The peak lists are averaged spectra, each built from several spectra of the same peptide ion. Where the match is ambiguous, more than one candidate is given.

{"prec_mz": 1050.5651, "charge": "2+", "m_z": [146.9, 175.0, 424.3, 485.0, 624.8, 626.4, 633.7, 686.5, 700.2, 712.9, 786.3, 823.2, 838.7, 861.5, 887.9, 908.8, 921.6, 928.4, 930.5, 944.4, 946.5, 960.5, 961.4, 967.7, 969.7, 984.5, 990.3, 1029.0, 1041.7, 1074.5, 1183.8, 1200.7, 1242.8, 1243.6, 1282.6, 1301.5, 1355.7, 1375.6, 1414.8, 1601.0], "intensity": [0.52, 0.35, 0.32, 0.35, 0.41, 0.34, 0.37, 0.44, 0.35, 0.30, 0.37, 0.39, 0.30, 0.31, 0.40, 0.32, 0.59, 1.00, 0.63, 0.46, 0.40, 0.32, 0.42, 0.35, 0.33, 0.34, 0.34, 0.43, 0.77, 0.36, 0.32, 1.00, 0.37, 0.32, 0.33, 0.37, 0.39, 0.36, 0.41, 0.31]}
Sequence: AIAMLSVLTGNVGINGGNSGVR (prob. 90%)
Modified residues: none
Chemical formula: C88H154N28O29S
Theoretical neutral mass: 2099.1157 Da
Explained intensity: 25%
Source protein: Probable dimethyl sulfoxide reductase chain YnfF (ynfF, P77783)
Protein positions: 389-410
Interpreted peaks:
1200.7	y13
1041.7	precursor-H2O++
930.5	y10
686.5	b7
1414.8	y15
1301.5	y14
175.0	y1
1601.0	y17

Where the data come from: The sample originates from Escherichia coli. The experiment used HCD for fragmentation. The fragment scans are low resolution (about ±0.5 m/z).